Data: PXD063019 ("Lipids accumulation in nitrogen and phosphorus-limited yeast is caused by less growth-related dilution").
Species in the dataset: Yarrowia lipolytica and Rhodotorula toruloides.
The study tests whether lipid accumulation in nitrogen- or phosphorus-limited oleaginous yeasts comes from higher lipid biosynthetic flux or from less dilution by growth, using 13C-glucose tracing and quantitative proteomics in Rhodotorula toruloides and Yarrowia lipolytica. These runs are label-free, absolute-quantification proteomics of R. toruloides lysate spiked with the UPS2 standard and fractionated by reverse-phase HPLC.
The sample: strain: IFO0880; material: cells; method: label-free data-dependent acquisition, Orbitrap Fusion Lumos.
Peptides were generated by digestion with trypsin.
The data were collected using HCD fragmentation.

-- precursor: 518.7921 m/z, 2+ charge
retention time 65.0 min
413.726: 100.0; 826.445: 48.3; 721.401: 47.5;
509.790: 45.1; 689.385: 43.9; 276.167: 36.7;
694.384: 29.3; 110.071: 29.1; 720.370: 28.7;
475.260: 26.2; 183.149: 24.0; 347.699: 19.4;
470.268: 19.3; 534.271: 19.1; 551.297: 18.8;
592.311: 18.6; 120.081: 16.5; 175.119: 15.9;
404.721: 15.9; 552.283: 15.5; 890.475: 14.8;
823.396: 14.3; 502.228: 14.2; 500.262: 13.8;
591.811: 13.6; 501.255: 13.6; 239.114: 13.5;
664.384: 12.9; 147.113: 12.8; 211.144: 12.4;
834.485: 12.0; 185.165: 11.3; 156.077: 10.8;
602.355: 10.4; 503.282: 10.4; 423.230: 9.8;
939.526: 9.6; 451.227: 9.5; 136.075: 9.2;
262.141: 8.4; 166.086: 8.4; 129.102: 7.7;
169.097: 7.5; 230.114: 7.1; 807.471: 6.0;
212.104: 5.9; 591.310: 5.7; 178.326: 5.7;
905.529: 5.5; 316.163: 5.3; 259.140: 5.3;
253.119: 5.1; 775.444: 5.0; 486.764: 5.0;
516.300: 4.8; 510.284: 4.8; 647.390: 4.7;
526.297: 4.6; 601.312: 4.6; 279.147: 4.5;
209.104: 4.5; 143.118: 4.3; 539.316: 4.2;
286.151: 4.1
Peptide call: PLHSVLQDK (0.99)
Modifications: none; Formula: C46H77N13O14; Monoisotopic mass: 1035.5713 Da; Error: -1.6 ppm; Intensity explained: 44%; Bond coverage: 8 of 8; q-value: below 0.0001
Interpreted peaks: 110.07 immonium H; 129.10 y1-H2O; 147.11 y1; 183.15 a2; 211.14 b2; 262.14 y2; 404.72 y7-H2O++; 413.73 y7++; 470.27 y8++; 503.28 y4; 509.79 precursor-H2O++; 510.28 precursor-NH3++; 516.30 b5-H2O; 602.36 y5; 647.39 b6; 689.39 y6; 775.44 b7; 826.45 y7; 890.48 b8; 939.53 y8